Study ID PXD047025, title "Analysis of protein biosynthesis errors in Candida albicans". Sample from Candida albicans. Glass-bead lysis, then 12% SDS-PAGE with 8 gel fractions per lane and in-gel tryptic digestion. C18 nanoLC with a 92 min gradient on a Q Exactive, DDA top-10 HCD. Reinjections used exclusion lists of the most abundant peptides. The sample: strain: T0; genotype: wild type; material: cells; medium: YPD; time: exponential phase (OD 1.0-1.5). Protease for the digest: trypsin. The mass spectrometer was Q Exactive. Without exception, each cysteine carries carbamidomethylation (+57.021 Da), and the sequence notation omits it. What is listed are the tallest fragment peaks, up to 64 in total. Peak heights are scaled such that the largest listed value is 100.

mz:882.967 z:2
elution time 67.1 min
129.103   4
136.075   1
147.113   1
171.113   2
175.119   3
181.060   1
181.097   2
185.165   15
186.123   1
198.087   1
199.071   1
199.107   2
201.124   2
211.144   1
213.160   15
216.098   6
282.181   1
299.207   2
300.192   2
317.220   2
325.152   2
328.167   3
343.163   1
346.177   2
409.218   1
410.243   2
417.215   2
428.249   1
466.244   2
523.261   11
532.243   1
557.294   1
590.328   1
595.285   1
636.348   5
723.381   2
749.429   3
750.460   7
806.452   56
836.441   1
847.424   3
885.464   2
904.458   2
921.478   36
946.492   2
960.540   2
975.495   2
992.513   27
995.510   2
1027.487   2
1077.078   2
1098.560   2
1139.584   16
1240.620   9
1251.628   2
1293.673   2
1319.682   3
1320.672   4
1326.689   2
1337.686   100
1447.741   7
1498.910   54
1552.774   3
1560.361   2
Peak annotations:
- int(GL), 171.113
- y1, 175.119
- int(PT-H2O), 181.097
- a2, 185.165
- int(SQ-H2O), 198.087
- int(PT), 199.107
- b2, 213.160
- int(SQ), 216.098
- b3-H2O, 282.181
- b3, 300.192
- int(PTF-H2O), 328.167
- int(PTF), 346.177
- y3, 409.218
- b4-H2O, 410.243
- int(PTFA), 417.215
- b4, 428.249
- y4, 466.244
- y5, 523.261
- int(PTFAN(+0.98)), 532.243
- y6, 636.348
- y7, 749.429
- y8, 806.452
- y9-NH3, 904.458
- y9, 921.478
- y10-NH3, 975.495
- y10, 992.513
- y11, 1139.584
- y12, 1240.620
- y13-H2O, 1319.682
- y13-NH3, 1320.672
- y13, 1337.686
- y14-H2O, 1447.741
- y15, 1552.774
Peptide: LVSQPTFAN(+0.98)GLIGGFSR, 0.99
Modified residues: deamidation on N9 | Share of listed intensity explained: 76% | Bond coverage: 14 of 16 | Protein: Mitochondrial thiamine pyrophosphate carrier 1 (MIR1, Q5AP79) | Residues: 143-159 | Precursor neutral mass: 1763.919 Da | Residues whose order the peaks leave open: L1-V2, F15-S16